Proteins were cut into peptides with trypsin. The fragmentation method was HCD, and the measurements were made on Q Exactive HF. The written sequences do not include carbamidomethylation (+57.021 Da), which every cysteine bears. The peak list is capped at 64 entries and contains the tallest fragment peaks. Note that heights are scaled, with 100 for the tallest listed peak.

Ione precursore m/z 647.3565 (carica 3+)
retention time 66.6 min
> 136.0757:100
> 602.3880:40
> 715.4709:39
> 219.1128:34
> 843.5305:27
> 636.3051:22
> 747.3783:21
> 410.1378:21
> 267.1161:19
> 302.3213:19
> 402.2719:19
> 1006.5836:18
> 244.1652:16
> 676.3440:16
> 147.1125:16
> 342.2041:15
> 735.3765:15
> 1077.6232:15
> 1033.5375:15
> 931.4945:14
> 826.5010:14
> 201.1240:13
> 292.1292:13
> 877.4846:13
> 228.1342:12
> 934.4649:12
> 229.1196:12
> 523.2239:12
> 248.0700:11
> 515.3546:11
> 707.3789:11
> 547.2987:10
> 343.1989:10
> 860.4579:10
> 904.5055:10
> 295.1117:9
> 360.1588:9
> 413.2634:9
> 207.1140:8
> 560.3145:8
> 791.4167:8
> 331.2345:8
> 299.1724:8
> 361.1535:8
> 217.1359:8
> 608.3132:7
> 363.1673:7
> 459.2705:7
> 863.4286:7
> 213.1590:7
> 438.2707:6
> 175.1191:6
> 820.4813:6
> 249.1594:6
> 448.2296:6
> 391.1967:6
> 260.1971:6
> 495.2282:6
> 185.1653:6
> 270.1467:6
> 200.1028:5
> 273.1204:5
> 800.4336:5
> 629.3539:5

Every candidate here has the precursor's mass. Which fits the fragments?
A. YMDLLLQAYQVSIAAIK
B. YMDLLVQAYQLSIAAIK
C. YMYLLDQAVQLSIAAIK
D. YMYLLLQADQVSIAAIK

Candidate B. Ion types: b and y; matched: 10 for A, 17 for B, 9 for C and 7 for D.

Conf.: near certain, 99%
Matched peaks: Y immonium at 136.0757, y1 at 147.1125, internal LV-CO at 185.1653, internal QA at 200.1028, internal LS at 201.1240, internal LV at 213.1590, internal VQ at 228.1342, internal DL at 229.1196, y2 at 260.1971, a2 at 267.1161, internal YQ at 292.1292, b2 at 295.1117, internal VQA at 299.1724, y3 at 331.2345, internal DLL at 342.2041, internal SIAA at 343.1989, internal MDL at 360.1588, internal QAY at 363.1673, y4 at 402.2719, b3 at 410.1378, y8-H2O^2 at 413.2634, a4 at 495.2282, y5 at 515.3546, b4 at 523.2239, y6 at 602.3880, a5 at 608.3132, b5 at 636.3051, a6 at 707.3789, y7 at 715.4709, b6 at 735.3765, y8-NH3 at 826.5010, y8 at 843.5305, b7 at 863.4286, b8 at 934.4649, y9 at 1006.5836, y10 at 1077.6232